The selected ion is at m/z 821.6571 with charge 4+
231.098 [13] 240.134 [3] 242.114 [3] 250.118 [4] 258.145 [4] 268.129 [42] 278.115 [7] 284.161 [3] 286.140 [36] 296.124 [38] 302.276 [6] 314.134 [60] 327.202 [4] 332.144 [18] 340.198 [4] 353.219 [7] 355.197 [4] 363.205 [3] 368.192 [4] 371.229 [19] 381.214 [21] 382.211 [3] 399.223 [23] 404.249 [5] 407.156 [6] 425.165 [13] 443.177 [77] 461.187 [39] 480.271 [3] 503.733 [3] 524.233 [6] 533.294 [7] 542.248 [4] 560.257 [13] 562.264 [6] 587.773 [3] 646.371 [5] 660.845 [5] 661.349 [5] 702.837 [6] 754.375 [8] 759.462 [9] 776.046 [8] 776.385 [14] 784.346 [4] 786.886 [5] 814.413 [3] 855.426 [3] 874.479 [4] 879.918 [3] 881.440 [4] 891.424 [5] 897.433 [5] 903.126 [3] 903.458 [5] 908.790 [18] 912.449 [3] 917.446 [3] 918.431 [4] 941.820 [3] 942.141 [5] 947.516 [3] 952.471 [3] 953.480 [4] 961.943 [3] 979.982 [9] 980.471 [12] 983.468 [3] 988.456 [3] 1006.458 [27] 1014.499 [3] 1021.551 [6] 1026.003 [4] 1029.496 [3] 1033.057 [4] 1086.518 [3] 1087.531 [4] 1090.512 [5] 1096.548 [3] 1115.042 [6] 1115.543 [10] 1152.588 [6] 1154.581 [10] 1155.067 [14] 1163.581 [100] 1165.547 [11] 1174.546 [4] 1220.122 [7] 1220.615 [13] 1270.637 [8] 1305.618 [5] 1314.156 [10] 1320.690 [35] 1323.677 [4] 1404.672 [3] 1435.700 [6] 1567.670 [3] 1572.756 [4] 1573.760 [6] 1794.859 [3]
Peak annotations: 231.10 b2, 258.15 y2-H2O, 268.13 internal-PST-H2O, 284.16 internal-VPS, 286.14 internal-PST, 314.13 b3-H2O, 332.14 b3, 368.19 internal-PGNV, 371.23 y6-H2O^2, 399.22 internal-PSTL, 404.25 y3, 443.18 b4-H2O, 461.19 b4, 533.29 y4, 542.25 b5-H2O, 560.26 b5, 646.37 y5, 660.85 y11^2, 661.35 y11^2 13C, 759.46 y6, 776.05 y21^3, 776.39 y21^3 13C, 786.89 y13^2, 874.48 y7, 879.92 y15^2, 908.79 y25^3, 941.82 y26^3, 979.98 y17^2, 1021.55 y8, 1029.50 y18^2, 1086.52 y19^2, 1115.04 y20^2, 1115.54 y20^2 13C, 1152.59 y9, 1154.58 y21-H2O^2, 1155.07 y21-NH3^2, 1163.58 y21^2, 1220.12 y22^2, 1220.62 y22^2 13C, 1270.64 y23^2, 1305.62 y24-NH3^2, 1314.16 y24^2, 1320.69 y11, 1435.70 y12, 1572.76 y13, 1573.76 y13 13C
Interpretation: [+42.0106]-STTEVPSTLPGNVSLADHDPAMFDLIEKEK
Estimated probability: 0.99
Modified residues: acetylation on the N-terminus
Chemical formula: C143H227N35O51S
Precursor error: +0.8 ppm
Share of listed intensity explained: 69%
Backbone bonds with an ion: 23 of 29
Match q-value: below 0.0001
Protein match: Serine hydroxymethyltransferase (SHMT2, D8LFD6)
Protein positions: 2-31
Species: Ectocarpus siliculosus
Observed mass: 3282.599 Da

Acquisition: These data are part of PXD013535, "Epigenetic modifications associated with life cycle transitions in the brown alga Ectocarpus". Taxon: Ectocarpus siliculosus. Experimental condition: strain: Ec32; material: histones from isolated nuclei; extract: acid-extracted histones, SDS-PAGE gel band, protease digest. Protease used: trypsin. The fragmentation method was HCD, and the measurements were made on Q Exactive HF-X.